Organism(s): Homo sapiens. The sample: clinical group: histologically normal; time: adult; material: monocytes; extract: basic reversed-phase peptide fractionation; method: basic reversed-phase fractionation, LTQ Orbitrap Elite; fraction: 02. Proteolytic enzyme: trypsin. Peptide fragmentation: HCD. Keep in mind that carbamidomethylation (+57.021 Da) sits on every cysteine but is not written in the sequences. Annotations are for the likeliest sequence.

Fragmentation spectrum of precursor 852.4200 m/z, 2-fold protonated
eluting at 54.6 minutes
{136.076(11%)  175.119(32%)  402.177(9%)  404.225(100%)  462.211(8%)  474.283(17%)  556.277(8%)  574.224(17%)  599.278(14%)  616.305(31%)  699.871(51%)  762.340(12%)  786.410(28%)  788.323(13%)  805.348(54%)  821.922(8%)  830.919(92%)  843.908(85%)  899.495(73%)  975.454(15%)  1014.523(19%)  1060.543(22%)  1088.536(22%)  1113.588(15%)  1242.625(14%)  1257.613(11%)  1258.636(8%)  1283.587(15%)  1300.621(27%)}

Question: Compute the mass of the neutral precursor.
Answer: A neutral mass of 1702.825 Da follows from (m/z − 1.00728) × 2.

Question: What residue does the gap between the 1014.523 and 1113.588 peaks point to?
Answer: Gap 99.065: valine (V), residue mass 99.068.

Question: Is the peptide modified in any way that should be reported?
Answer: Yes, it bears carbamylation on the N-terminus.

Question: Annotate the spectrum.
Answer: 175.12 is y1 | 404.23 is y4 | 616.31 is y6 | 786.41 is y8 | 899.50 is y9 | 1014.52 is y10 | 1113.59 is y11 | 1242.63 is y12 | 699.87 is y13^2+ | 462.21 is b3 | 805.35 is b6 | 975.45 is b8 | 1088.54 is b9 | 1300.62 is b11 | 599.28 is y6-NH3 | 574.22 is b4-NH3 | 788.32 is b6-NH3 | 1283.59 is b11-NH3 | 1060.54 is a9 | 843.91 is precursor-NH3^2+

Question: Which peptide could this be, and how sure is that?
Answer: (+43.01)-FDREVDIGIPDATGR
Confidence: 0.99

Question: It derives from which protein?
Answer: Transitional endoplasmic reticulum ATPase (VCP, P55072), residues 363 to 377.

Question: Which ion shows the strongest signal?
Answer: At m/z 404.225: y4, corresponding to the last 4 residues (ATGR), charge 1+.

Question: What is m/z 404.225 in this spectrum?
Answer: The peak at m/z 404.225 comes from y4, that is, the last 4 residues (ATGR), charge 1+.

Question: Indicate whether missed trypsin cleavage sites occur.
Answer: Number missed: 1, directly after R3.